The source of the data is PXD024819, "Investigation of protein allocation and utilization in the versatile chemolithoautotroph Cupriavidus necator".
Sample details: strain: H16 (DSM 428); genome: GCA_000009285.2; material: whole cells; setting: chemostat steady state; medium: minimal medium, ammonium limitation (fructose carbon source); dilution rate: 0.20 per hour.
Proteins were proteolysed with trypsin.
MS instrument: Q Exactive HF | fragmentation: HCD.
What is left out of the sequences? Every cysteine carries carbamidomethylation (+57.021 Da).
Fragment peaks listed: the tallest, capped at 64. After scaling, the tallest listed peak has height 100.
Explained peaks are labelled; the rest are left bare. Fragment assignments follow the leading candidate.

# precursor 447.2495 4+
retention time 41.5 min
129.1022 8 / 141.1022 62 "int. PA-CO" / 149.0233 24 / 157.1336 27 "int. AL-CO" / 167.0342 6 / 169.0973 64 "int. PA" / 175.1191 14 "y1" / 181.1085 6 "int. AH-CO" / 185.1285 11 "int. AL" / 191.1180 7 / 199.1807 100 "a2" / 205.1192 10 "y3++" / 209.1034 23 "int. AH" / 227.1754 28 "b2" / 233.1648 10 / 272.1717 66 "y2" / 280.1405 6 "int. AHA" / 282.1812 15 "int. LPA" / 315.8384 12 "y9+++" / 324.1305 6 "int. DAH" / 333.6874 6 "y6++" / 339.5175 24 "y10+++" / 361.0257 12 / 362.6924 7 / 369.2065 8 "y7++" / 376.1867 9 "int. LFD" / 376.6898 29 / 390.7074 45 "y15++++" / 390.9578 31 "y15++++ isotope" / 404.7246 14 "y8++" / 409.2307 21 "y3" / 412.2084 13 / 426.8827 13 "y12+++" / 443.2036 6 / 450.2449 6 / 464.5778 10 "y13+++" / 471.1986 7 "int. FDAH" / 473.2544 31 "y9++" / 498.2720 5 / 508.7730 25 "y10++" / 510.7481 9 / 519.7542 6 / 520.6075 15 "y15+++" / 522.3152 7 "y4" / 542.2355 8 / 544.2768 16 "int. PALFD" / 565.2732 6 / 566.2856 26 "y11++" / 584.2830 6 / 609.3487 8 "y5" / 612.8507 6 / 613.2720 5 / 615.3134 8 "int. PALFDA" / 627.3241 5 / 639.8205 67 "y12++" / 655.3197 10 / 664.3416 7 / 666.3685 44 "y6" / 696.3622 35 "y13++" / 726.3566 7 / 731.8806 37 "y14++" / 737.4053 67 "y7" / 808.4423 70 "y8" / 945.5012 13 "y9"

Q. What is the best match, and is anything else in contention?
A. LLPALFDAHAAGSLHPR (99%)